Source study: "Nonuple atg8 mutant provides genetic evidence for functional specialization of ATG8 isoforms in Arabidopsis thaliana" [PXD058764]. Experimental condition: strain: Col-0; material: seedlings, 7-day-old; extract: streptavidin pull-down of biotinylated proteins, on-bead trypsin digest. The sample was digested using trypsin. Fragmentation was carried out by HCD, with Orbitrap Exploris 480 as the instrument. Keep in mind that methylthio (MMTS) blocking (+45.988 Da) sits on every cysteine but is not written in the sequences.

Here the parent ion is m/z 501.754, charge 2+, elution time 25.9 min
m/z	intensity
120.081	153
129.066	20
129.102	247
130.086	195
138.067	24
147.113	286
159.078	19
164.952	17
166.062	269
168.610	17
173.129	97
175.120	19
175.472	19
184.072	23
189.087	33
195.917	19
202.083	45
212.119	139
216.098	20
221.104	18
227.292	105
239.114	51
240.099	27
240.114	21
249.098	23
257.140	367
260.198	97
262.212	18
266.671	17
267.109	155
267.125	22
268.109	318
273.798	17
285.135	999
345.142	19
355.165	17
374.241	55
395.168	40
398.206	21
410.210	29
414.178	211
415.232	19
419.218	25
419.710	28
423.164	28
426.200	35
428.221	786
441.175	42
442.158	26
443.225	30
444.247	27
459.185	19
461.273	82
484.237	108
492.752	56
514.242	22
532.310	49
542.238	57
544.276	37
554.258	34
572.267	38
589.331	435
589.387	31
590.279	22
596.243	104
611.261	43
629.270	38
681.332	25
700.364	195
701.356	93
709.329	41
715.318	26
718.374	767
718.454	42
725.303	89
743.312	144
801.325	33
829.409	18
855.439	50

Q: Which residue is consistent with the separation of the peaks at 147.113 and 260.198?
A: For a gap of 113.085, the match is leucine or isoleucine (L/I), with residue mass 113.084.

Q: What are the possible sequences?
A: FHEGASNLK 0.99

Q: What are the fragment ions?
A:
* 120.081 = Imm-F
* 129.066 = int GA
* 129.102 = y1-18
* 130.086 = y1-17
* 147.113 = y1
* 159.078 = int AS
* 184.072 = int SN-18
* 202.083 = int SN
* 216.098 = int GAS
* 239.114 = int HE-28
* 249.098 = int HE-18
* 257.140 = a2
* 260.198 = y2
* 267.109 = int HE
* 267.125 = b2-18
* 285.135 = b2
* 345.142 = int EGAS
* 374.241 = y3
* 395.168 = int HEGA
* 414.178 = b3
* 419.218 = y8-18(2+)
* 419.710 = y8-17(2+)
* 428.221 = y8(2+)
* 444.247 = y4-17
* 461.273 = y4
* 492.752 = p-18(2+)
* 514.242 = a5
* 532.310 = y5
* 542.238 = b5
* 589.331 = y6
* 611.261 = b6-18
* 629.270 = b6
* 700.364 = y7-18
* 715.318 = a7
* 718.374 = y7
* 725.303 = b7-18
* 743.312 = b7
* 855.439 = y8

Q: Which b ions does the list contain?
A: b2, b3, b5, b6 and b7.

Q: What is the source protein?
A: Tripeptidyl-peptidase 2 (TPP2, F4JVN6), residues 672 to 680 (other genes whose proteins hold it: 3).